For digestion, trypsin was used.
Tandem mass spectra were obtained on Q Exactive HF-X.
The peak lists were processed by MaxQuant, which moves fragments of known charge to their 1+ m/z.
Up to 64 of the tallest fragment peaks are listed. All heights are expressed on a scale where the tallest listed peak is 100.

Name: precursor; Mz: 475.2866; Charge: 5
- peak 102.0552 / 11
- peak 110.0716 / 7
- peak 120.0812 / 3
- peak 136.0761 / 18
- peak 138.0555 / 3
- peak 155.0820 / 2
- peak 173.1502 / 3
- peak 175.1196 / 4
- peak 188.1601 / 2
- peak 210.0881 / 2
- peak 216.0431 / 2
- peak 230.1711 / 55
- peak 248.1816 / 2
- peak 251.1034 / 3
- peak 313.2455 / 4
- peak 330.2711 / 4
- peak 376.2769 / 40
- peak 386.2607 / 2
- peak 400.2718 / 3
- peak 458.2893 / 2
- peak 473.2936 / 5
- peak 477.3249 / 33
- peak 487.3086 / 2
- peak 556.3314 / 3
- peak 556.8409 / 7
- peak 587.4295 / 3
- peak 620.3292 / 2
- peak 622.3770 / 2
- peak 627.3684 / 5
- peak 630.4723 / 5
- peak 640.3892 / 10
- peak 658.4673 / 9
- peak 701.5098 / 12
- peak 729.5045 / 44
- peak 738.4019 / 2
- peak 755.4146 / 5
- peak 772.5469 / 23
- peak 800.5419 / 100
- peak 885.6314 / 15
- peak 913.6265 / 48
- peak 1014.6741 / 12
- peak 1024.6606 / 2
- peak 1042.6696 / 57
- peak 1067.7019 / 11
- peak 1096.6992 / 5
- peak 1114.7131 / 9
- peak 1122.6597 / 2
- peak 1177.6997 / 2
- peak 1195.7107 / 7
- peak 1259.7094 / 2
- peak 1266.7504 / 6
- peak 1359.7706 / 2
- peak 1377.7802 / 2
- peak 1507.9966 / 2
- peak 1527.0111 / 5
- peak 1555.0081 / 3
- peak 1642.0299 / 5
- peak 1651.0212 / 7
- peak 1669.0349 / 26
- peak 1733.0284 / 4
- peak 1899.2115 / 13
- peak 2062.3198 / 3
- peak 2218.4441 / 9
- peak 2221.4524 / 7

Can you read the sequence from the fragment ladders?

The precursor appears at m/z 475.2866 with charge 5+; its neutral mass is 2371.397 Da.

y series, read from the C-terminus, starting from water plus a proton (19.018):
y1 376.2769: +357.2591 = K(+229.16)
y2 477.3249: +101.0480 = T
y3 640.3892: +163.0643 = Y
y4 755.4146: +115.0254 = D
y6 1259.7094: +504.2948 = a gap that may be K(+229.16) + M(+15.99) (this step gives no order)
Beyond the last y ion, up to the whole peptide (MH+): 1112.69 = a gap, not read here

b ladder, read from the N-terminal end, beginning with a proton (1.007):
b1 587.4295: +586.4222 = K(+229.16) with the terminal +229.16
b2 658.4673: +71.0378 = A
b3 729.5045: +71.0372 = A
b4 800.5419: +71.0374 = A
b5 913.6265: +113.0846 = L/I
b6 1042.6696: +129.0431 = E
b? 1733.0284: +690.3588 = a gap, not read here
From the end of the b ladder to the whole peptide (MH+, less water): 621.36 = a gap, not read here

From b 1042.6696, y 1259.7094 and the neutral mass: 71.03 = A

Partial sequence: (tmt)-K(tmt)AAALEA[504.2948 Da]DYTK(tmt). Leu and Ile weigh the same, so both are written L.

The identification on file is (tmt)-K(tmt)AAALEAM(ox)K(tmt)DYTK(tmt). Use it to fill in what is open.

504.2948 = M(ox)K(tmt) (calculated 504.293)
Total: 2371.396 Da calculated, 2371.397 Da from the precursor.

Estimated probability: 0.99
Explained peaks: Imm-E at 102.0552 | Imm-Y at 136.0761 | tag ion at 230.1711 | y1 at 376.2769 | internal K(tmt)D at 473.2936 | y2 at 477.3249 | y5^2 at 556.8409 | b1 at 587.4295 | internal M(ox)K(tmt)D at 620.3292 | y3-H2O at 622.3770 | a2 at 630.4723 | y3 at 640.3892 | b2 at 658.4673 | a3 at 701.5098 | b3 at 729.5045 | y4 at 755.4146 | a4 at 772.5469 | b4 at 800.5419 | a5 at 885.6314 | b5 at 913.6265 | a6 at 1014.6741 | b6-H2O at 1024.6606 | b6 at 1042.6696 | y6-CH4SO at 1195.7107 | y6 at 1259.7094 | y7-CH4SO at 1266.7504 | b10-CH4SO at 1669.0349 | b10 at 1733.0284